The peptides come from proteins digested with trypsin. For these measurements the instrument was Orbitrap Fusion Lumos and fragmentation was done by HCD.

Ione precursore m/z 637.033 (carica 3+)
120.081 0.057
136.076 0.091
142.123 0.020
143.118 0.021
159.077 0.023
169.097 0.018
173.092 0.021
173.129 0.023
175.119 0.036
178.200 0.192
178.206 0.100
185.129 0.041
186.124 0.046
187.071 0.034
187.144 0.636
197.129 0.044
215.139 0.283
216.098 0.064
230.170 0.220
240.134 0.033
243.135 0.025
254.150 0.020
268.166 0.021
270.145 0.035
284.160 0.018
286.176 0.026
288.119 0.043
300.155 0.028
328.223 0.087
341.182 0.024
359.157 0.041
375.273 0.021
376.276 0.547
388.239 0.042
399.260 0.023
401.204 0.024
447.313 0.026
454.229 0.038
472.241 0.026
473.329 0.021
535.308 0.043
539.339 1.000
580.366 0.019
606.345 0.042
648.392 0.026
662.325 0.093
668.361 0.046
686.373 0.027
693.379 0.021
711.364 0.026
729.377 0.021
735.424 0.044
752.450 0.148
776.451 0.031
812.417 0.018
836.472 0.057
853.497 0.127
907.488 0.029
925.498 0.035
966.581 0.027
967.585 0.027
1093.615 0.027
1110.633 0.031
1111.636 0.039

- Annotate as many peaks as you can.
  376.276 = y1 | 539.339 = y2 | 752.450 = y4 | 853.497 = y5 | 966.581 = y6 | 1110.633 = y8 | 215.139 = b2 | 328.223 = b3 | 399.260 = b4 | 686.373 = b7 | 735.424 = y4-NH3 | 836.472 = y5-NH3 | 1093.615 = y8-NH3 | 197.129 = b2-H2O | 668.361 = b7-H2O | 925.498 = b10-H2O | 187.144 = a2 | 159.077 = TG internal | 173.092 = AT internal | 185.129 = LA internal | 187.071 = GE internal | 216.098 = TN internal | 243.135 = EL internal | 268.166 = LAT-H2O internal | 286.176 = LAT internal | 288.119 = TGE internal | 300.155 = GEL internal | 359.157 = ATGE internal | 401.204 = TGEL internal | 136.076 = immonium Y | 230.170 = cleaved tag | 967.585 = y6 isotope | 1111.636 = y8 isotope

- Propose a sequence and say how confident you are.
  TILATGELGSLTNVYK(tmt)
Reliability: 99%